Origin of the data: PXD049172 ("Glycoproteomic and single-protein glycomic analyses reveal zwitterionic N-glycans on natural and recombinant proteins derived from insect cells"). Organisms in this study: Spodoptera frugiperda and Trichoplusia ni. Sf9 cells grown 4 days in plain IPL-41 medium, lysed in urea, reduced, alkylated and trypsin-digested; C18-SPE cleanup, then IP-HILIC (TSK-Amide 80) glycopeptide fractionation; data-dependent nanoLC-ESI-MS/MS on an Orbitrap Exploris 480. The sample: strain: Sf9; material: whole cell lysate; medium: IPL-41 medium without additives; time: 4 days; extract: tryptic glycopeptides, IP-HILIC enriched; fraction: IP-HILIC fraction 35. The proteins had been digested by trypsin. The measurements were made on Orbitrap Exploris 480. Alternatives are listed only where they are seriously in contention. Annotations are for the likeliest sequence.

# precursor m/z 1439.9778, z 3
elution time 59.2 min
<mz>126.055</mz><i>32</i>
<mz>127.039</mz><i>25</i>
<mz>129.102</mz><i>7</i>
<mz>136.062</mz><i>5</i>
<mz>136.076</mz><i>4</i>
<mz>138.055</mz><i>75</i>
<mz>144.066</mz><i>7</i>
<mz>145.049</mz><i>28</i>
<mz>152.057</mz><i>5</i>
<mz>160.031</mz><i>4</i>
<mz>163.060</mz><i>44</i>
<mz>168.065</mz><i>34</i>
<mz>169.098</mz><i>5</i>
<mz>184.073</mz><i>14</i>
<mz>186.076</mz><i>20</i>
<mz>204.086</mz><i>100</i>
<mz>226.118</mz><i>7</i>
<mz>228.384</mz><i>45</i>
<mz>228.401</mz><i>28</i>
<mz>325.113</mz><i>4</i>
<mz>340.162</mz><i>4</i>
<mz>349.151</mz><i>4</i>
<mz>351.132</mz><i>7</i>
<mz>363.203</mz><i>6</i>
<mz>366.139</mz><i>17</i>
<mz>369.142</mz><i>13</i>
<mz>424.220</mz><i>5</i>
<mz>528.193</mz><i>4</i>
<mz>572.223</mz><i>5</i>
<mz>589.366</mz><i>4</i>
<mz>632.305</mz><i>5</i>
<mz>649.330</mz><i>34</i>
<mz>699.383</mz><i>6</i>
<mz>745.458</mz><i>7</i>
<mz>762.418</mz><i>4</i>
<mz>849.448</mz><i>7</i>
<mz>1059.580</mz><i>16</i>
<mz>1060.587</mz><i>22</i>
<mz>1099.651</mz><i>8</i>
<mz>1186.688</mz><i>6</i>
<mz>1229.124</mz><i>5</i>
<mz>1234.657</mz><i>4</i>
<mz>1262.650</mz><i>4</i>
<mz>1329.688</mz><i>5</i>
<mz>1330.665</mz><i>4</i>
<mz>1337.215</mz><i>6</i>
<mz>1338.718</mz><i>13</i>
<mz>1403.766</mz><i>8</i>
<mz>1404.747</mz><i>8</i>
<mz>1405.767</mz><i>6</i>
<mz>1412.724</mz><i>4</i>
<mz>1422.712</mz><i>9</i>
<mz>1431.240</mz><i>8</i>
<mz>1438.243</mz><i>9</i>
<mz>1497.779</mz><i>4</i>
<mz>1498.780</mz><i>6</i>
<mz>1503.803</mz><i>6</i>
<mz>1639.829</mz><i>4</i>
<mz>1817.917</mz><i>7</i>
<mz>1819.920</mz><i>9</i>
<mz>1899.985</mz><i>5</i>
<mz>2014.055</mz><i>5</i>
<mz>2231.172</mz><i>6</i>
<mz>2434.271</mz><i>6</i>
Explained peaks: {"589.366": "y5", "745.458": "y7 +GV", "1099.651": "y11", "1186.688": "y12 +S", "1503.803": "y15 +TSE", "138.055": "ox HexNAc fragment", "144.066": "ox HexNAc fragment", "168.065": "ox HexNAc-2H2O", "186.076": "ox HexNAc-H2O", "204.086": "ox HexNAc", "366.139": "ox HexHexNAc", "528.193": "ox Hex2HexNAc", "2231.172": "Y0", "2434.271": "Y1"}
Interpretation: SATQLNLTSESPSAVGVLTLSR carrying about 2085 Da of N-glycan of unsettled composition, taking the precursor as the M+2 isotope peak (confidence 0.90)
Observed mass: 4316.912 Da